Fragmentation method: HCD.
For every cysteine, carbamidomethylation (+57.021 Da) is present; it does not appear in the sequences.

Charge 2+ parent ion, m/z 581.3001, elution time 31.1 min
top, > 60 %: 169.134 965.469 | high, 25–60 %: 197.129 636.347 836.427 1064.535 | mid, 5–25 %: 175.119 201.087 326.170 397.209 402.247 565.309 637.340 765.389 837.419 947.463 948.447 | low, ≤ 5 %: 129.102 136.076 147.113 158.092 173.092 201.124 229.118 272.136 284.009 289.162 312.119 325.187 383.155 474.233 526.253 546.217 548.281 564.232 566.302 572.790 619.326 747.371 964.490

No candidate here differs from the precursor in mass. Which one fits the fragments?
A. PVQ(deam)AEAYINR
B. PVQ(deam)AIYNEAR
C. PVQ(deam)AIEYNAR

PVQ(deam)AEAYINR, listed as A. Count of matched b and y ions: 13 for A, 8 for B and 8 for C.

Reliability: 0.99
Peak labels: 175.119 = y1; 289.162 = y2; 402.247 = y3; 565.309 = y4; 636.347 = y5; 765.389 = y6; 836.427 = y7; 965.469 = y8; 1064.535 = y9; 197.129 = b2; 326.170 = b3; 397.209 = b4; 526.253 = b5; 158.092 = y1-NH3; 272.136 = y2-NH3; 548.281 = y4-NH3; 619.326 = y5-NH3; 947.463 = y8-H2O; 948.447 = y8-NH3; 474.233 = y8-H2O(2+); 169.134 = a2; 572.790 = p-NH3(2+); 173.092 = internal Q(deam)A-CO; 201.087 = internal Q(deam)A; 201.124 = internal VQ(deam)-CO; 229.118 = internal VQ(deam); 136.076 = imm(Y)